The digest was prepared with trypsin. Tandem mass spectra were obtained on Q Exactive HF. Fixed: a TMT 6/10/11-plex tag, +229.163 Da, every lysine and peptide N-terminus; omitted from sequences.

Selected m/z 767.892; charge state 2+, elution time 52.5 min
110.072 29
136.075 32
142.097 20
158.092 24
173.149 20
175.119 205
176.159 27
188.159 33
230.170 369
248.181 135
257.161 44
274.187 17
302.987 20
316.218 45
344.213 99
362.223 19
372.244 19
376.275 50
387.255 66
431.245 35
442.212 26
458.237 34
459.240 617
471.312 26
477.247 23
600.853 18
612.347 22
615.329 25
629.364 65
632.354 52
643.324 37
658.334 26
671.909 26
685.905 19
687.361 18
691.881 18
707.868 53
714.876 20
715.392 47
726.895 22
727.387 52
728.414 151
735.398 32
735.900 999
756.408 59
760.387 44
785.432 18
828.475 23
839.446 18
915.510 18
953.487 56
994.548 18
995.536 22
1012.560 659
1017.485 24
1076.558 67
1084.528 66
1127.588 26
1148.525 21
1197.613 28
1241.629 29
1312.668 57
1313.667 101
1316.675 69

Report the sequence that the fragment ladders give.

In neutral form, the 2+ precursor at m/z 767.892 has a mass of 1533.769 Da.

y-ion ladder, read starting at the C-terminus, from H2O plus a proton (19.018):
y1 175.119: +156.101 = R
y2 274.187: +99.068 = V
y ion 632.354: +358.167 = a stretch that the mass alone does not identify
y ion 1076.558: +444.204 = a stretch that the mass alone does not identify
Whole peptide (MH+) minus the last y ion: 458.22 = a mass that would fit D + N, after taking off the terminal +229.16

The b series goes from the N-terminus, and its starting value is a proton (1.007):
b1 344.213: +343.206 = N with the terminal +229.16
b2 459.240: +115.027 = D
b4 643.324: +184.084 = a mass that would fit P + S
b5 756.408: +113.084 = L/I
b ion 1017.485: +261.077 = a mass that would fit M(+15.99) + N
b ion 1148.525: +131.040 = M
What is left from the last b ion to MH+ less water: 368.24 = a stretch that the mass alone does not identify

The complement of y 632.354 lies 147.02 from b 756.408: M(+15.99)
The complement of y 632.354 lies 114.05 from b 1017.485: a gap consistent with N, or G + G
The complement of y 274.187 lies 113.07 from b 1148.525: L/I

Result: ND(184.084 Da)LM[+15.9949](114.05 Da)MLVR, incomplete where a mass is shown. L is written for L/I.

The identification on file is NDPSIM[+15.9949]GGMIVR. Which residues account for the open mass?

Gap 184.084 -> PS (184.085)
Gap 114.05 -> GG (114.043)
Calculated mass 1533.785 Da; observed 1533.769 Da.

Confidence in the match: 99%
Assigned peaks: {"158.092": "y1-NH3+", "175.119": "y1+", "230.170": "cleaved tag", "257.161": "y2-NH3+", "274.187": "y2+", "316.218": "a1+", "344.213": "b1+", "431.245": "a2+", "442.212": "b2-NH3+", "459.240": "b2+", "615.329": "y6-NH3+", "632.354": "y6+", "643.324": "b4+", "715.392": "y7-CH4SO+", "728.414": "a5+", "735.900": "parent-CH4SO++", "756.408": "b5+", "828.475": "y8-CH4SO+", "839.446": "b6-CH4SO+", "915.510": "y9-CH4SO+", "953.487": "b8-CH4SO+", "1012.560": "y10-CH4SO+", "1017.485": "b8+", "1076.558": "y10+", "1084.528": "b9-CH4SO+", "1127.588": "y11-CH4SO+", "1148.525": "b9+", "1197.613": "b10-CH4SO+"}